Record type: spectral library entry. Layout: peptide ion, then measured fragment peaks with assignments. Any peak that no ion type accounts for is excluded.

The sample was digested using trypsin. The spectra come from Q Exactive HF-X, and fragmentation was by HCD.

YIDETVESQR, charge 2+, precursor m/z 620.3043
136.077 672 immonium Y
175.122 65 y1
229.121 27 internal-ID
245.079 41 internal-DE
249.163 980 a2
277.158 160 b2
303.182 27 y2
328.118 25 internal-DET-H2O
346.129 32 internal-DET
390.214 108 y3
392.187 109 b3
519.258 153 y4
618.330 162 y5
719.378 216 y6
830.411 29 y7-H2O
848.421 163 y7
945.441 68 y8-H2O
963.450 999 y8
1076.537 71 y9
Match confidence: 99%

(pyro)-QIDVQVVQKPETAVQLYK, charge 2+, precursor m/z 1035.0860
101.073 99 immonium Q
129.104 156 y1-H2O
130.088 56 y1-NH3
136.078 69 immonium Y
147.115 175 y1
200.142 76 internal-VQ-CO
228.137 363 internal-VQ
257.164 87 internal-QK
292.169 48 y2-H2O
310.180 391 y2
327.207 136 internal-VQV
340.155 113 b3
343.165 103 internal-DVQ
356.234 66 internal-VQK
411.229 484 a4
423.266 209 y3
439.224 898 b4
456.252 101 internal-IDVQ
498.263 44 internal-PETAV
534.301 48 y4-NH3
551.326 194 y4
567.285 814 b5
638.360 77 a6
650.400 69 y5
666.355 999 b6
701.383 88 b13-H2O++
702.405 78 y12++
751.943 104 y13++
765.424 244 b7
807.464 69 y14-NH3++
815.971 88 y14++
816.473 104 y14++ 13C
822.484 73 y7
865.507 119 y15++
1026.569 106 p-NH3++
1030.575 46 y9-H2O
1048.581 937 y9
1176.677 317 y10
1287.716 147 y11-NH3
1304.737 269 y11
1403.808 329 y12
1502.880 111 y13
Match confidence: 99%